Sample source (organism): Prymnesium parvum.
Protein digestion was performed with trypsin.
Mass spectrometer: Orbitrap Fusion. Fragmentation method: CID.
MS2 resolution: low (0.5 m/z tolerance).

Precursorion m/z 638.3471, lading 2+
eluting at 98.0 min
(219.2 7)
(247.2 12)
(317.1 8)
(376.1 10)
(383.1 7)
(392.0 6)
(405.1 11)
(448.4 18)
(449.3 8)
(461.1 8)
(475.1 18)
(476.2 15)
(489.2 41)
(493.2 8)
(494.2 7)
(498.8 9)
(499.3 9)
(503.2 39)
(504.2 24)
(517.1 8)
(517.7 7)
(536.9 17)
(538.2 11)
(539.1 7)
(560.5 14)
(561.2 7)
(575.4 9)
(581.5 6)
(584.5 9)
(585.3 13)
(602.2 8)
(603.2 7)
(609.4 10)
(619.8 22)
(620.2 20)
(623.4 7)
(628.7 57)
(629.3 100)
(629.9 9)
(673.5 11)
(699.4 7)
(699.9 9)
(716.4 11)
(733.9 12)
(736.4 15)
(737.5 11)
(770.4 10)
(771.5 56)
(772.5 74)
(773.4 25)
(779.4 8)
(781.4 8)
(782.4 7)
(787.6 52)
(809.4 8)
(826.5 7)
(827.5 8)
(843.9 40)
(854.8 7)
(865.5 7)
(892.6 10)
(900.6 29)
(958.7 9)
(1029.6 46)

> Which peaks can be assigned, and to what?
560.5 y5 | 673.5 y6 +L | 787.6 y7 +N | 900.6 y8 +I | 1029.6 y9 +E | 247.2 b2 +VF | 376.1 b3 +E | 716.4 b6 +INL | 585.3 b5-H2O | 699.4 b6-NH3 | 219.2 a2 | 461.1 a4 | 489.2 y4 or b4 | 770.4 b7-NH3 or y7-NH3 | 629.3 precursor-H2O++

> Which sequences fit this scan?
VFEINLADLNK (99%)